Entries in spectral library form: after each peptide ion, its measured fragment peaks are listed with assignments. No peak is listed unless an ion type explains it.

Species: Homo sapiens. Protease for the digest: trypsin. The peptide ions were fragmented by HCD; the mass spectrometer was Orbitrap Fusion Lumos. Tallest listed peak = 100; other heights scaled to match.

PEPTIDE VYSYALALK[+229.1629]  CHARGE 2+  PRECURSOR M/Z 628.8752
136.075 58 imm(Y)
157.133 5 internal AL-28
185.128 6 internal AL
207.113 5 internal YA-28
223.108 23 internal YS-28
230.170 24 whole tag
233.092 4 internal YS-18
235.108 7 internal YA
235.144 46 a2
251.103 24 internal YS
256.166 4 internal ALA
263.139 21 b2
304.129 9 internal SYA-18
322.140 30 internal SYA
332.161 21 b3-18
348.193 4 internal YAL
350.172 13 b3
376.276 78 y1
396.156 12 internal YSY-18
414.166 6 internal YSY
435.224 6 internal SYAL
485.204 8 internal YSYA
489.360 80 y2
495.220 2 b4-18
560.397 100 y3
673.481 69 y4
744.517 46 y5
907.580 13 y6
994.611 25 y7
Probability: 0.99